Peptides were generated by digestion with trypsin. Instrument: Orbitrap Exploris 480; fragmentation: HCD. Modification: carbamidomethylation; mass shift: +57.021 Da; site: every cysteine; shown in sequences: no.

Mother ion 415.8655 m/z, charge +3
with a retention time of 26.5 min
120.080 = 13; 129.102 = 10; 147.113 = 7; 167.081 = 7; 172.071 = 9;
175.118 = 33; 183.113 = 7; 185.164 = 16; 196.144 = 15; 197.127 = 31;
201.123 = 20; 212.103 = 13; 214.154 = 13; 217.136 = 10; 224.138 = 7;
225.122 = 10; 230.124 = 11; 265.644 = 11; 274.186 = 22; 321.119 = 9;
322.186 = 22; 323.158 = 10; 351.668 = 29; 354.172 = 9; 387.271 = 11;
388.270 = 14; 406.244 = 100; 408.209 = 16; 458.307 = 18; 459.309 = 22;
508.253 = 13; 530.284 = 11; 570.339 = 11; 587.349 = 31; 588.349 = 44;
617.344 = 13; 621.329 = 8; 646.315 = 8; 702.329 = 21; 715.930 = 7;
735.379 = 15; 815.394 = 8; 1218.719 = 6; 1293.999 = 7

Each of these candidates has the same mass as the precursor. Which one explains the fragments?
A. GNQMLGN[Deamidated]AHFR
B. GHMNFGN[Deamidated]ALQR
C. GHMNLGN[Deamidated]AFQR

Option A: GNQMLGN[Deamidated]AHFR.

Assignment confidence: very strong
Annotated peaks:
y1	175.118
y2	322.186
y3^2	230.124
y4	530.284
y4^2	265.644
y5^2	323.158
y6	702.329
y6^2	351.668
y7^2	408.209
b2	172.071
immonium F	120.080